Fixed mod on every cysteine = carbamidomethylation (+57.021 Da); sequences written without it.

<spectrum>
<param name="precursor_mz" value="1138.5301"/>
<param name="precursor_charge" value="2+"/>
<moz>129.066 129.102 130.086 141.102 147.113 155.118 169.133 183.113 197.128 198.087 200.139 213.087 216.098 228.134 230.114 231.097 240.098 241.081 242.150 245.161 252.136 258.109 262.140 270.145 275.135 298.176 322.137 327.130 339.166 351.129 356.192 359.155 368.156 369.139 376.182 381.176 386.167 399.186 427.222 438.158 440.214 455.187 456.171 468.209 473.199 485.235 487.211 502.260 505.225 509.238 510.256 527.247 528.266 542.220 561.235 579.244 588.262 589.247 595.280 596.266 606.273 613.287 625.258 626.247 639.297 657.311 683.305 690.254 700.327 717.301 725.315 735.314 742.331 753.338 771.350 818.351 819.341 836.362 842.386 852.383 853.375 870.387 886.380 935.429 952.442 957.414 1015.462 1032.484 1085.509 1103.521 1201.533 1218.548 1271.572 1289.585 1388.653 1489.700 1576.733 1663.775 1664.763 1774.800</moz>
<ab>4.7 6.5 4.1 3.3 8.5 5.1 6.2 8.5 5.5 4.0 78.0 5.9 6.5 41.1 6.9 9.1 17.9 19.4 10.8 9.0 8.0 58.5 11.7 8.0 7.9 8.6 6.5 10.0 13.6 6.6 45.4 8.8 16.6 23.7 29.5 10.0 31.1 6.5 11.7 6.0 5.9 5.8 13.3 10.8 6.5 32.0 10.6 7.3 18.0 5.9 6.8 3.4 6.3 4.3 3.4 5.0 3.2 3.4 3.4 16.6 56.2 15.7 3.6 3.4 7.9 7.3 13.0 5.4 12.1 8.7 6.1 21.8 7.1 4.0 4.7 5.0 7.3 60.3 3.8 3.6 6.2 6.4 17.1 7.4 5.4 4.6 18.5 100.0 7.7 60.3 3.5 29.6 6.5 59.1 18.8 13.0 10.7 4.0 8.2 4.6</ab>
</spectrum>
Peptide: NIQEQSSTVADAPVTETENDK, 99%
Modifications: none
Matched intensity: 78%
Bonds covered: 19 of 20
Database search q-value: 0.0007
Residues the ladder does not order: N1-I2
Fragment ions:
y1-H2O	129.102
y1-NH3	130.086
y1	147.113
internal PV-CO	169.133
internal PV	197.128
internal QS-H2O	198.087
a2	200.139
internal TE-H2O	213.087
internal QS	216.098
b2	228.134
internal QE-CO	230.114
internal TE	231.097
internal QE-H2O	240.098
internal IQ	242.150
internal QE	258.109
y2	262.140
internal PVT	298.176
b3-NH3	339.166
b3	356.192
y3-NH3	359.155
internal QEQ-H2O	368.156
y3	376.182
internal QEQ	386.167
internal PVTE	427.222
b4-NH3	468.209
internal QEQS	473.199
b4	485.235
y4-H2O	487.211
y4	505.225
internal PVTET	528.266
y5-H2O	588.262
y5-NH3	589.247
b5-H2O	595.280
b5-NH3	596.266
y5	606.273
internal PVTETE	657.311
b6-NH3	683.305
b6	700.327
y6-H2O	717.301
y6	735.314
y7-H2O	818.351
y7-NH3	819.341
y7	836.362
b8-H2O	870.387
y8	935.429
y9-NH3	1015.462
y9	1032.484
y10-H2O	1085.509
y10	1103.521
y11	1218.548
y12-H2O	1271.572
y12	1289.585
y13	1388.653
y14	1489.700
y15	1576.733
y16	1663.775
y17-NH3	1774.800

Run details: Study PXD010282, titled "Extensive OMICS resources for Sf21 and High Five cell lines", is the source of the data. Species listed for the study: Spodoptera frugiperda and Trichoplusia ni. Recorded for this sample: strain: Sf21; material: cells; extract: tryptic peptides, high pH reversed-phase prefractionated; method: MaxQuant Andromeda peak list, HCD FTMS. Digest: trypsin. Processing: isotope clusters collapsed and converted to charge 1; other peaks left as measured.